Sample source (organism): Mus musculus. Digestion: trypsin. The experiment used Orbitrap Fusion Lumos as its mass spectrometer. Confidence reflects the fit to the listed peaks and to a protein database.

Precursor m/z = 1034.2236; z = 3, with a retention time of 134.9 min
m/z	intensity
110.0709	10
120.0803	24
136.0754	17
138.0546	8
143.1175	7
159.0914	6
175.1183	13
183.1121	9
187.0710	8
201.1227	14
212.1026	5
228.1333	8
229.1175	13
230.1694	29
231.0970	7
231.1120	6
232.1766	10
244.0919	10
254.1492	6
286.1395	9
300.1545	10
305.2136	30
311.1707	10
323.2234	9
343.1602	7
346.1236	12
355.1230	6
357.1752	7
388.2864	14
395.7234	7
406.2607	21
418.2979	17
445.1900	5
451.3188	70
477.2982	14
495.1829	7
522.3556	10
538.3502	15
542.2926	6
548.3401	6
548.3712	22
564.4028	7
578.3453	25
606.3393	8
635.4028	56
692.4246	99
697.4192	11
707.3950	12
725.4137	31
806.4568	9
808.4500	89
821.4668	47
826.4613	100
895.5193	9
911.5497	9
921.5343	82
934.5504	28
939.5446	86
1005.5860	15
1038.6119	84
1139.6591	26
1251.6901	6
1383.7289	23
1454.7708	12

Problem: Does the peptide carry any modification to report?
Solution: Yes, the peptide carries a TMTpro tag on the N-terminus and a TMTpro tag on K25.

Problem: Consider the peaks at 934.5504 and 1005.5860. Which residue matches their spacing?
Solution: Here the gap is 71.0356, a match for alanine (A) with its residue mass of 71.0371.

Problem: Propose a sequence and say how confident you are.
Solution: (tmtpro)-TATFTIVTEDAGEGGLDLAIEGPSK(tmtpro)
Est. probability: 99%
Could also be: none found

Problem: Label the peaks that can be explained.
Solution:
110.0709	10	?
120.0803	24	immonium F
136.0754	17	?
138.0546	8	?
143.1175	7	?
159.0914	6	?
175.1183	13	?
183.1121	9	internal VT-H2O
187.0710	8	internal DA
201.1227	14	internal VT
212.1026	5	?
228.1333	8	internal GGL
229.1175	13	internal LD
230.1694	29	?
231.0970	7	internal TE
231.1120	6	?
232.1766	10	?
244.0919	10	internal DAG
254.1492	6	?
286.1395	9	internal GLD
300.1545	10	internal DLA
305.2136	30	intact tag
311.1707	10	?
323.2234	9	?
343.1602	7	internal GGLD
346.1236	12	internal TED
355.1230	6	?
357.1752	7	internal EGGL
388.2864	14	?
395.7234	7	?
406.2607	21	b1
418.2979	17	?
445.1900	5	internal VTED
451.3188	70	y1
477.2982	14	b2
495.1829	7	?
522.3556	10	?
538.3502	15	y2
542.2926	6	?
548.3401	6	?
548.3712	22	?
564.4028	7	?
578.3453	25	b3
606.3393	8	?
635.4028	56	y3
692.4246	99	y4
697.4192	11	a4
707.3950	12	?
725.4137	31	b4
806.4568	9	?
808.4500	89	b5-H2O
821.4668	47	y5
826.4613	100	b5
895.5193	9	?
911.5497	9	a6
921.5343	82	b6-H2O
934.5504	28	y6
939.5446	86	b6
1005.5860	15	y7
1038.6119	84	b7
1139.6591	26	b8
1251.6901	6	?
1383.7289	23	b10
1454.7708	12	b11

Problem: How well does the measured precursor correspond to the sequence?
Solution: With a calculated m/z of 1034.2230, the error comes to +0.5 ppm.